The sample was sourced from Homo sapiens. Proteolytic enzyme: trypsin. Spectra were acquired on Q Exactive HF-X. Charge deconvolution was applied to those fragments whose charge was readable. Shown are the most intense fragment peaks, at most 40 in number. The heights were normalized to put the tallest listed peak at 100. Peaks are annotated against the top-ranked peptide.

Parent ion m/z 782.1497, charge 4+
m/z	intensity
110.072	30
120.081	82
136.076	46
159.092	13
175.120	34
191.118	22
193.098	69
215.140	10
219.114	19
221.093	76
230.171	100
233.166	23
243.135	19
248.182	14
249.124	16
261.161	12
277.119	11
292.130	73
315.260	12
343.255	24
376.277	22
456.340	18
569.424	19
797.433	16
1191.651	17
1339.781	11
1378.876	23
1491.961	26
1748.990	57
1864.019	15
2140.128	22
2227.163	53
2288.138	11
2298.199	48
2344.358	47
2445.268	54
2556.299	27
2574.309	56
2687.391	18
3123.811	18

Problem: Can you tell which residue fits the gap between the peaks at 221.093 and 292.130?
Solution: Here the gap is 71.037, a match for alanine (A) with its residue mass of 71.037.

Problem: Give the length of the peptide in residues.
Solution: Peptide length = 23 residues.

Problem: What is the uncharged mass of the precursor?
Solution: Take the m/z, subtract 1.00728, multiply what remains by 4, and you get 3124.570 Da.

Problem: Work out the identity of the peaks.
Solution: y1+ +R (175.120), y8+ (1191.651), y11+ +AK(+229.16)E (1748.990), y12+ +D (1864.019), y14+ +FE (2140.128), y15+ +S (2227.163), y16+ +A (2298.199), y17+ +F (2445.268), y18+ +E (2574.309), y19+ +I (2687.391), b2+ +GY (221.093), b3+ +A (292.130), y18-H2O+ (2556.299), a2+ (193.098), int AF-CO (191.118), int IE-CO (215.140), int AF (219.114), int FI-CO (233.166), int IE (243.135), int EF-CO (249.124), int FI (261.161), int EF (277.119), Imm-F (120.081), Imm-Y (136.076), cleaved tag (230.171)

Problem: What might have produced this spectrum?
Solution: GYAFIEFASFEDAK(+229.16)EALNSC(+57.02)NK(+229.16)R (99%)